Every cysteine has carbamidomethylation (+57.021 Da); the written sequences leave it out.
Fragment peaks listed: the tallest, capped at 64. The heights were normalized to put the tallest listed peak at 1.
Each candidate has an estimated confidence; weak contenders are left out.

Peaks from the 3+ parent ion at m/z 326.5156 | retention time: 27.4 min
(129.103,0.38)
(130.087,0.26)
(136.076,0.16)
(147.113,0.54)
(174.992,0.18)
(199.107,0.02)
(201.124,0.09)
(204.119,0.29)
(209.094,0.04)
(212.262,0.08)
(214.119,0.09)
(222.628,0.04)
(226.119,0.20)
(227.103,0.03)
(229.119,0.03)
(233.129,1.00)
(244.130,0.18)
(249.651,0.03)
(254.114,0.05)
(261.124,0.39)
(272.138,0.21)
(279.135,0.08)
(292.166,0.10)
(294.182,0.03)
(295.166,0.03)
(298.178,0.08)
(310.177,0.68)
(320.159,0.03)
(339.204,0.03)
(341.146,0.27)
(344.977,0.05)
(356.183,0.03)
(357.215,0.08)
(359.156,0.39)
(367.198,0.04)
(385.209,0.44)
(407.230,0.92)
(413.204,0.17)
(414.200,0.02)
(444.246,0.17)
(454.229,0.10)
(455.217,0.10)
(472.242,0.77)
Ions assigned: {"147.113": "y(1)", "310.177": "y(2)", "407.230": "y(3)", "204.119": "y(3) 2+", "244.130": "b(2)", "359.156": "b(3)", "472.242": "b(4)", "129.103": "y(1)-H2O", "130.087": "y(1)-NH3", "292.166": "y(2)-H2O", "226.119": "b(2)-H2O", "227.103": "b(2)-NH3", "341.146": "b(3)-H2O", "454.229": "b(4)-H2O", "455.217": "b(4)-NH3", "444.246": "a(4)", "201.124": "int DL-CO", "229.119": "int DL", "233.129": "int PY-CO", "261.124": "int PY", "357.215": "int KDL", "136.076": "immonium Y"}
Best hit: DKDLVPYK, firm
Mods: none
Molecular formula: C45H72N10O14
Calculated mass: 976.5229 Da
Matched intensity: 80%
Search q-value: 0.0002
From protein: Chaperone protein DnaK (dnaK, Q57AD7)
Neutral mass: 976.525 Da

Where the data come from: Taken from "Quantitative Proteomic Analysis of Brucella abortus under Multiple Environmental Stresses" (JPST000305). Sample organism: Brucella abortus. Conditions of this sample: strain: 104-M; material: cells. Cleavage enzyme: trypsin. Mass spectrometer: Q Exactive.